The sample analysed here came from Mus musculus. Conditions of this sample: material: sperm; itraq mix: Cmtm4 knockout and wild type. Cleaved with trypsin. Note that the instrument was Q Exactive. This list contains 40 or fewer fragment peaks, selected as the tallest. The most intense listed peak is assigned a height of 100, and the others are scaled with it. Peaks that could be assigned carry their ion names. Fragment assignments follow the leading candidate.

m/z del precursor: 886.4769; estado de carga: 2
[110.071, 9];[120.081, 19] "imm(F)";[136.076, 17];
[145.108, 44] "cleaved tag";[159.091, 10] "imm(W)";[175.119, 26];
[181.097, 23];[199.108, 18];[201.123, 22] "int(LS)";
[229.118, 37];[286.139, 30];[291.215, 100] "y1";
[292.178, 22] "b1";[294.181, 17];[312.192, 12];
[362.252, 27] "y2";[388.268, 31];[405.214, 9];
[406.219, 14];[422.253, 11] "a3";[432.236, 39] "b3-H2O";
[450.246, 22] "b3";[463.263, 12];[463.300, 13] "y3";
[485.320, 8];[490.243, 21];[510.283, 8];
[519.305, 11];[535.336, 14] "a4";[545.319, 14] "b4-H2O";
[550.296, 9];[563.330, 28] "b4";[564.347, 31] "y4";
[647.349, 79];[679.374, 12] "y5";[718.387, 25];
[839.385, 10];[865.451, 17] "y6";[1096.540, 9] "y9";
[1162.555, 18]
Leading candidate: (itraq4)-FGTLLSGSWDTTAK(itraq4)
Reliability: 99%
Other candidates: none in contention
PTMs: an iTRAQ 4-plex tag on the N-terminus and an iTRAQ 4-plex tag on K14 | Calculated monoisotopic mass: 1770.9396 Da | Precursor mass error: -0.2 ppm | Explained intensity: 51% | Bond coverage: 10 of 13 | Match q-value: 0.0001 | From protein: Phospholipase A-2-activating protein (Plaa, P27612) | Residues: 123-136 | Taxon: Mus musculus | Precursor neutral mass: 1770.939 Da | Residues the ladder does not order: G2-T3, S6-S8